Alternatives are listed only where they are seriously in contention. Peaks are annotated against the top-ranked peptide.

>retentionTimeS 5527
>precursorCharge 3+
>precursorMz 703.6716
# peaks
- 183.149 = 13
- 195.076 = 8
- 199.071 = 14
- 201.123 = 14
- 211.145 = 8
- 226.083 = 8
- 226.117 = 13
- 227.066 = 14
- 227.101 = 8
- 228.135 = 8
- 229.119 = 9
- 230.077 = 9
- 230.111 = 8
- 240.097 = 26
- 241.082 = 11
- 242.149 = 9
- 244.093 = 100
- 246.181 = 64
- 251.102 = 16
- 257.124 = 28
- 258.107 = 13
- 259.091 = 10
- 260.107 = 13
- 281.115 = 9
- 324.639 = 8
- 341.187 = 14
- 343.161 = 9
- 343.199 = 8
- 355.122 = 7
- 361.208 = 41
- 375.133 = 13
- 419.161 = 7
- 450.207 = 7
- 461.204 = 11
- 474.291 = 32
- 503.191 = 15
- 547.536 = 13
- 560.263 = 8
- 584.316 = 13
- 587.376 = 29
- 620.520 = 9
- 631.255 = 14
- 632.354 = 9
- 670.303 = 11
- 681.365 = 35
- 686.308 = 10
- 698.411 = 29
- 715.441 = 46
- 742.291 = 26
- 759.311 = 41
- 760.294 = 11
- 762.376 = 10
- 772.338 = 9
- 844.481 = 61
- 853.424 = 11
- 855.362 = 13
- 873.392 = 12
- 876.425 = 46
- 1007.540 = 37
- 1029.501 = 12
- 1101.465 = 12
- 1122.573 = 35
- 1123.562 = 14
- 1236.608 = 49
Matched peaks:
- 246.18: y2
- 361.21: y3
- 474.29: y4
- 587.38: y5
- 715.44: y6
- 844.48: y7
- 1007.54: y8
- 1122.57: y9
- 1236.61: y10
- 244.09: b2
- 375.13: b3
- 503.19: b4
- 631.26: b5
- 759.31: b6
- 1101.47: b9
- 343.20: y3-H2O
- 698.41: y6-NH3
- 226.08: b2-H2O
- 227.07: b2-NH3
- 742.29: b6-NH3
- 855.36: b7-NH3
- 201.12: int. LD-CO
- 228.14: int. LN
- 229.12: int. LD
- 230.08: int. ND
- 230.11: int. EQ-CO
- 240.10: int. EQ-H2O
- 242.15: int. QL
- 257.12: int. QQ
- 258.11: int. EQ
- 260.11: int. QM
- 343.16: int. LND
Leading candidate: DQMQQQLNDYEQLLDVK picked at isotope +1 (0.90)
Modifications: none
Protein match: Lamin-B1 (LMNB1, P20700)
Position in protein: 351-367

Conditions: Derived from Homo sapiens. Baseline phosphoproteomics of a panel of eight colorectal cancer cell lines representing three CRC transcriptional subtypes. Label-free single-shot LC-MS/MS after HAMMOC phosphopeptide enrichment is used to compare cell lines. The sample: material: colorectal cancer cell line; extract: HAMMOC phosphopeptide enrichment (TiO2); strain: Colo205. Protease for the digest: trypsin. Fragmentation method: HCD.